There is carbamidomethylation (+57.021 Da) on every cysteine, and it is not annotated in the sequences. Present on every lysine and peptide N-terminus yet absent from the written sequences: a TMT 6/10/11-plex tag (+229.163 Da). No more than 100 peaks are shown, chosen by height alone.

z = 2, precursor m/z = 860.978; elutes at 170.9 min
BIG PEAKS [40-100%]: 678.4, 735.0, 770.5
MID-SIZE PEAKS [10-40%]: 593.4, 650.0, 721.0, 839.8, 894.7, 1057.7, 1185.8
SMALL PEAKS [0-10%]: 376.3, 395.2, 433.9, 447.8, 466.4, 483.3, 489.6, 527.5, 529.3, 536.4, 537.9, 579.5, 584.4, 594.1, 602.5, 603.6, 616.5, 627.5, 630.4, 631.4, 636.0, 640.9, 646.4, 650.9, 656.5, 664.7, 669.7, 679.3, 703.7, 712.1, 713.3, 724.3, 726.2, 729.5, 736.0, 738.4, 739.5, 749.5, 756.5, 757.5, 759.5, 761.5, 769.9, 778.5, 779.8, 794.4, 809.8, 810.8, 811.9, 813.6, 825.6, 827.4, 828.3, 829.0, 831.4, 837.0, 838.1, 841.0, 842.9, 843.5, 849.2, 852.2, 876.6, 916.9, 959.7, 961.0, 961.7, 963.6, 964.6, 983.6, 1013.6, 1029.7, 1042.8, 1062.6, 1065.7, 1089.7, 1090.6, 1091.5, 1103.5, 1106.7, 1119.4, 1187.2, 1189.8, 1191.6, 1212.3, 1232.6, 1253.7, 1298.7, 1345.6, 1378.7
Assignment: LLAETHYQLGLAY (prob. 99%)
PTMs: only the fixed ones
Formula: C78[13C]4H126N17[15N]O22
Matched intensity: 67%
From protein: Nuclear autoantigenic sperm protein (NASP, P49321)
Location: 582-594
Species: Homo sapiens
What each peak is: 536.4 y5 | 664.7 y6 | 827.4 y7 | 964.6 y8 | 1065.7 y9 | 656.5 b4 | 757.5 b5 | 894.7 b6 | 1057.7 b7 | 1185.8 b8 | 593.4 b8++ | 1298.7 b9 | 650.0 b9++ | 678.4 b10++ | 735.0 b11++ | 770.5 b12++ | 646.4 y6-H2O | 852.2 parent-H2O++ | 828.3 y7 13C

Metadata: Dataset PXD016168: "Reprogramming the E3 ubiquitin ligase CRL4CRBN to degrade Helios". This one is from Homo sapiens. Urea lysis, reduction/alkylation, methanol/chloroform precipitation, LysC/trypsin digestion, TMT 11-plex labelling, high-pH reversed-phase fractionation into 24 pooled fractions; nanoLC 190 min gradient on Orbitrap Fusion Lumos. Sample conditions: run type: fraction series; strain: Jurkat; material: cells; health: T-cell acute lymphoblastic leukemia cell line; time: 4 hours; tmt channels: vehicle (DMSO) x3, ALV1 1 µM, ALV2 1 µM; fraction: 11. Peptides were produced with trypsin as the protease. Spectra were recorded on Orbitrap Fusion Lumos using CID fragmentation. Expect fragment mass errors of up to 0.5 m/z.